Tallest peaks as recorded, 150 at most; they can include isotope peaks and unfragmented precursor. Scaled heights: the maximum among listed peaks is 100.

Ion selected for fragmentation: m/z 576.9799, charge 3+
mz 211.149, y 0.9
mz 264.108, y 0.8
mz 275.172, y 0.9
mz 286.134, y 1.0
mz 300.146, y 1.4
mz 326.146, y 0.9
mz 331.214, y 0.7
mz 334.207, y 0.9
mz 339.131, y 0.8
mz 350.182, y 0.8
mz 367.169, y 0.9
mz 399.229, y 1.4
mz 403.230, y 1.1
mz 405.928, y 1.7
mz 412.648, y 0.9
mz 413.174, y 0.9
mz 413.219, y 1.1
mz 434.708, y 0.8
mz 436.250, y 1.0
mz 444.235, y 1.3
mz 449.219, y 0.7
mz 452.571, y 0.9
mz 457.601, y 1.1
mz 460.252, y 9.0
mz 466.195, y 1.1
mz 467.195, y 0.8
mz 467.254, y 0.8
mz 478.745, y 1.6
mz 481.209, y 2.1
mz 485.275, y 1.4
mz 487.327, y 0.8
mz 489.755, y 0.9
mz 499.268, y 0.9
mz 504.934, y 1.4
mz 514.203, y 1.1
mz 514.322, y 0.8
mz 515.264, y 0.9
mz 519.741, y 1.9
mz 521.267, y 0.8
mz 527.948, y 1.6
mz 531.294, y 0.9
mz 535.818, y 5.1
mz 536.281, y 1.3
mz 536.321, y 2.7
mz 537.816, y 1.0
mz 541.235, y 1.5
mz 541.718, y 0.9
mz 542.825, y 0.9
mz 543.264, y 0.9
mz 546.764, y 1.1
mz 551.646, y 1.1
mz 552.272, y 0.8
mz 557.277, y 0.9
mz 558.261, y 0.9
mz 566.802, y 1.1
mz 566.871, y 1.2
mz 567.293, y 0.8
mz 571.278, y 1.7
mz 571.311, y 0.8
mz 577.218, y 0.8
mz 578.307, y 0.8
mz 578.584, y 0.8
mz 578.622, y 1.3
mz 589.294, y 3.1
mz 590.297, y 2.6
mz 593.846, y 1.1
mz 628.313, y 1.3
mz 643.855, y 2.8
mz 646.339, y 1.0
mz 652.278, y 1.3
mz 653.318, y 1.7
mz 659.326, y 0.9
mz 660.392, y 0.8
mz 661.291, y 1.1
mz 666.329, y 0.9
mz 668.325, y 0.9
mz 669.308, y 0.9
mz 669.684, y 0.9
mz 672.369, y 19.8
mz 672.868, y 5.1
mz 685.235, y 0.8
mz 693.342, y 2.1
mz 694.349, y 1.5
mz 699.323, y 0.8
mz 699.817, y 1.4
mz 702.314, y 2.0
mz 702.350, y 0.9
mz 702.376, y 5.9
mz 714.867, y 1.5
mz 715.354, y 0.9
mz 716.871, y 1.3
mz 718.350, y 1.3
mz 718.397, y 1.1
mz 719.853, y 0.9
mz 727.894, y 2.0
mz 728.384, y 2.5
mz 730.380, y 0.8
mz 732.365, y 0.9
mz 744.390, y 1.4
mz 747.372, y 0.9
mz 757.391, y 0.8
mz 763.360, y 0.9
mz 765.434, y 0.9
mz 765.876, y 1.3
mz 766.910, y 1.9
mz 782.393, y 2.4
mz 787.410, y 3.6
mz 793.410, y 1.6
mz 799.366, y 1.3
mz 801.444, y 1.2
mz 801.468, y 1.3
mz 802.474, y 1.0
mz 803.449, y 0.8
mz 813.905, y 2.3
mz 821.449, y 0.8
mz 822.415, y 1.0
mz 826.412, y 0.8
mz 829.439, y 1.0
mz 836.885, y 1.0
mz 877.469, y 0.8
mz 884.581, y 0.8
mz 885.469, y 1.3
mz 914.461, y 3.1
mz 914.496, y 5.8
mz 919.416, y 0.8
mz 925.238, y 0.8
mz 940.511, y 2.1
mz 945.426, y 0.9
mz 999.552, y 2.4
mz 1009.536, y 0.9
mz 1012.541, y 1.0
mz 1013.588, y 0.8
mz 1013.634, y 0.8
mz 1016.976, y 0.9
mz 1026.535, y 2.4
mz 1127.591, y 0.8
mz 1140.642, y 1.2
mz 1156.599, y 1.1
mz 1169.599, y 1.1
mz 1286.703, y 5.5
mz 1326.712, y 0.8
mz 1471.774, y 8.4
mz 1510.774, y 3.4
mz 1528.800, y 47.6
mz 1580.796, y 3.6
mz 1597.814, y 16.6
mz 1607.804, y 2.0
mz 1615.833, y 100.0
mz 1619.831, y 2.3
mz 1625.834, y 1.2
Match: ISGQGTDRIVIEGVER
Chance of being right: 0.99
Elemental formula: C72H125N23O26; Monoisotopic mass: 1727.9166 Da; Backbone bonds with an ion: 11 of 15; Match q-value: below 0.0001; Source protein: UDP-N-acetylglucosamine 1-carboxyvinyltransferase (murA, Q8X9J9); Protein positions: 205-220; Organism: Escherichia coli; Stretches of unproven order: T6-D7, R8-I9, V14-R16
Identified fragments: 403.230 (y3), 460.252 (y4), 535.818 (y9++), 536.321 (y9++ isotope), 571.278 (y5-H2O), 571.311 (parent-NH3+++), 589.294 (y5), 643.855 (y11++), 672.369 (y12++), 672.868 (y12++ isotope), 702.376 (y6), 801.444 (y7), 1009.536 (b10-H2O), 1140.642 (b11), 1286.703 (y11), 1326.712 (b13), 1471.774 (y13), 1510.774 (y14-H2O), 1528.800 (y14), 1597.814 (y15-H2O), 1615.833 (y15)

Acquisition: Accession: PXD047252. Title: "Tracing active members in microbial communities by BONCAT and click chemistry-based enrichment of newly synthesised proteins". Species listed for the study: Saccharomyces cerevisiae and Escherichia coli str. K-12 substr. W3110. Experimental condition: extract: newly synthesised protein eluate (amino acid-blocked streptavidin beads). Digestion protease: trypsin. Run on Bruker Daltonics timsTOF series.